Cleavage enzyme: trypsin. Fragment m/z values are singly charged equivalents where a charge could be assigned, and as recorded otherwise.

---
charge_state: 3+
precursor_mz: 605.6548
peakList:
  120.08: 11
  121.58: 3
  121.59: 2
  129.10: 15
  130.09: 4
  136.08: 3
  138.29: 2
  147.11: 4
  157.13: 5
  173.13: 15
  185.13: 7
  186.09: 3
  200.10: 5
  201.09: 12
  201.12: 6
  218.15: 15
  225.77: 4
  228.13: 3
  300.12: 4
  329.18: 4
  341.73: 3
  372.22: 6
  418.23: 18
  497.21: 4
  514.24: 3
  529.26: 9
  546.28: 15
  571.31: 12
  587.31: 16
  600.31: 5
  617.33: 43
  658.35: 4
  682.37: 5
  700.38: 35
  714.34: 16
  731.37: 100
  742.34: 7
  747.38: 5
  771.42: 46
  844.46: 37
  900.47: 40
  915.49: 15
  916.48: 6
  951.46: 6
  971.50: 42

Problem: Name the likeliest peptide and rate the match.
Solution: SLKEELAEALNAQAEAK
Certainty: near certain, 99%

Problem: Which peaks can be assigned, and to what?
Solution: 731.37 y7 | 771.42 b7 | 617.33 y6 | 971.50 b9 | 900.47 b8 | 844.46 y8 | 700.38 b6 | 418.23 y4 | 714.34 y7-17 | 587.31 b5 | 173.13 a2 | 546.28 y5 | 218.15 y2 | 915.49 y9 | 129.10 y1-18 | 201.09 internal AE | 529.26 y5-17 | 185.13 internal LA | 201.12 b2 | 157.13 internal LA-28 | 200.10 internal AQ | 130.09 y1-17 | 147.11 y1 | 329.18 y3-18 | 228.13 internal LN | 186.09 internal NA

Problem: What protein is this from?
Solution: A-kinase anchor protein 1, mitochondrial (LOC113506974, A0A7E5WYR7, Trichoplusia ni), residues 43 to 59.

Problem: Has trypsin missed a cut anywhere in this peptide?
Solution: 1, located after K3.

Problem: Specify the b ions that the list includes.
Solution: b2, b5, b6, b7, b8 and b9.

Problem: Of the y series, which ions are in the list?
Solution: y1, y2, y4, y5, y6, y7, y8 and y9.